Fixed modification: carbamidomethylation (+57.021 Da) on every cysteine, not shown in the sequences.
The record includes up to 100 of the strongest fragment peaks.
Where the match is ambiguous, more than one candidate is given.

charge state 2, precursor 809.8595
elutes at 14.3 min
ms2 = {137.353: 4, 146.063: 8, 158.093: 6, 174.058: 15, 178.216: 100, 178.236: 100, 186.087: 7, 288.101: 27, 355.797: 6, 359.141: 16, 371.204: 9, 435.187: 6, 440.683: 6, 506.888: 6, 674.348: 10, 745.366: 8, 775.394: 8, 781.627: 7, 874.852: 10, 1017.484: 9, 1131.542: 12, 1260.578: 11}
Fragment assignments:
y3 +HSK 371.204
y6 +TTT 674.348
y7 +T 775.394
y9 +NQ 1017.484
y10 +N 1131.542
y11 +E 1260.578
b1 +(+42.01)-M 174.058
b2 +N 288.101
b3 +A 359.141
a1 146.063
Proposed peptides:
* (+42.01)-MNAENNQTTTTHSK, probability 0.99
Modifications: acetylation on the N-terminus
Elemental formula: C63H103N21O27S
Calculated monoisotopic mass: 1617.7053 Da
Mass error: -0.5 ppm
Share of listed intensity explained: 32%
Bonds covered: 8 of 13
Source protein: AT1G76440 protein (F14G6.4, Q9S842)
Protein positions: 1-14
Taxon: Arabidopsis thaliana
Measured neutral mass: 1617.704 Da

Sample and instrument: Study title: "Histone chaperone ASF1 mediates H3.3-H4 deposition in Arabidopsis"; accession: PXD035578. The sample was taken from Arabidopsis thaliana. Conditions of this sample: strain: Col-0; method: IP-MS, 140 min gradient, Orbitrap. The proteins underwent trypsin digestion. How were the ions fragmented? By HCD.